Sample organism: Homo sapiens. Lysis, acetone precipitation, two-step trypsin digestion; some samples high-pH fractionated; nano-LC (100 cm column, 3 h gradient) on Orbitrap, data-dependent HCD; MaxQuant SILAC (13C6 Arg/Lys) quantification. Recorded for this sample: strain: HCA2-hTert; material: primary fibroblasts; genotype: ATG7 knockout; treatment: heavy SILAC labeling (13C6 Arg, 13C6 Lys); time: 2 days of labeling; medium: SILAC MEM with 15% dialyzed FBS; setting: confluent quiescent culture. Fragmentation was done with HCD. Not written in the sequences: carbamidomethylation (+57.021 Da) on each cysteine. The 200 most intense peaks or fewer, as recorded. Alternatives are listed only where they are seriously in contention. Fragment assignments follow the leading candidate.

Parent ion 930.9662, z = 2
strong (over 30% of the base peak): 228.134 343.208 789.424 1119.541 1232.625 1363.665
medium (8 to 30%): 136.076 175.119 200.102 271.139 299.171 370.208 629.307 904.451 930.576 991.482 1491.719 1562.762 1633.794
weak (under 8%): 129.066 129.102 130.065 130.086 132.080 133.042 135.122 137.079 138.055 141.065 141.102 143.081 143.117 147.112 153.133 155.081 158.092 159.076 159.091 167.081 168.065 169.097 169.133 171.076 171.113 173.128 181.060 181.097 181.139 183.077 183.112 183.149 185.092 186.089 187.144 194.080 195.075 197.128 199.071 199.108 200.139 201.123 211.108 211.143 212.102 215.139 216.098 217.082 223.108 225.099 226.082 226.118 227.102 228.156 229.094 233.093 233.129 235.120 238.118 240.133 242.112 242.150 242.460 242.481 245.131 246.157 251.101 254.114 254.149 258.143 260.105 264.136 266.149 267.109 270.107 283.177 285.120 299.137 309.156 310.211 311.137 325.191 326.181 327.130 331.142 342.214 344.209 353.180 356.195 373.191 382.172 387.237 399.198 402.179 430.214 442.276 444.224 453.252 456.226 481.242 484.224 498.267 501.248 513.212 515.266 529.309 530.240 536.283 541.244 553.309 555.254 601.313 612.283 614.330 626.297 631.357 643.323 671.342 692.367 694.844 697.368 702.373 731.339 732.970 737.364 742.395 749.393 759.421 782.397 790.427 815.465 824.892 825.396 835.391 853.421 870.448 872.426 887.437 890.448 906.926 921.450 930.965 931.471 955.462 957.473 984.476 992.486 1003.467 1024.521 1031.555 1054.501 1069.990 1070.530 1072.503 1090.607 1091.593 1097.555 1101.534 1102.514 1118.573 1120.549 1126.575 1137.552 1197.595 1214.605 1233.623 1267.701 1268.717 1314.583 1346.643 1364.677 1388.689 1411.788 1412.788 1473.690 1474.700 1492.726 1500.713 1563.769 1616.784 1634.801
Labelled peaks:
* 175.12 = y1
* 246.16 = y2
* 343.21 = y3
* 442.28 = y4
* 529.31 = y5
* 692.37 = y6
* 789.42 = y7
* 904.45 = y8
* 991.48 = y9
* 1119.54 = y10
* 1232.63 = y11
* 1363.67 = y12
* 1491.72 = y13
* 1562.76 = y14
* 1633.79 = y15
* 228.13 = b2
* 299.17 = b3
* 370.21 = b4
* 498.27 = b5
* 629.31 = b6
* 742.40 = b7
* 870.45 = b8
* 957.47 = b9
* 1072.50 = b10
* 158.09 = y1-NH3
* 326.18 = y3-NH3
* 1101.53 = y10-H2O
* 1102.51 = y10-NH3
* 1214.61 = y11-H2O
* 1346.64 = y12-NH3
* 1474.70 = y13-NH3
* 737.36 = y13-H2O^2
* 1616.78 = y15-NH3
* 872.43 = y16-H2O^2
* 211.11 = b2-NH3
* 353.18 = b4-NH3
* 481.24 = b5-NH3
* 612.28 = b6-NH3
* 853.42 = b8-NH3
* 1054.50 = b10-H2O
* 1500.71 = b14-H2O
* 200.14 = a2
* 342.21 = a4
* 601.31 = a6
* 930.97 = p^2
* 141.10 = int(PA-CO)
* 143.08 = int(AA)
* 169.10 = int(PA)
* 169.13 = int(VP-CO)
* 197.13 = int(VP)
* 200.10 = int(QA)
* 216.10 = int(QS)
* 223.11 = int(YS-CO)
* 233.09 = int(YS-H2O)
* 242.15 = int(LQ)
* 245.13 = int(ML)
* 251.10 = int(YS)
* 260.11 = int(QM)
* 271.14 = int(QAA)
* 331.14 = int(AQM)
* 373.19 = int(QML)
* 399.20 = int(QAAQ)
* 402.18 = int(AAQM)
* 444.22 = int(AQML)
* 501.25 = int(QMLQ)
* 136.08 = immonium Y
* 137.08 = immonium Y M+1
* 344.21 = y3 M+1
* 790.43 = y7 M+1
* 931.47 = p^2 M+1
* 992.49 = y9 M+1
* 1120.55 = y10 M+1
* 1233.62 = y11 M+1
* 1364.68 = y12 M+1
* 1492.73 = y13 M+1
* 1563.77 = y14 M+1
* 1634.80 = y15 M+1
Call: VQAAQMLQSDPYSVPAR
Certainty: almost certain
Modifications: none; Monoisotopic mass: 1859.9200 Da; Precursor mass error: -1.1 ppm; Matched intensity: 74%; Taxon: Homo sapiens; Precursor neutral mass: 1859.918 Da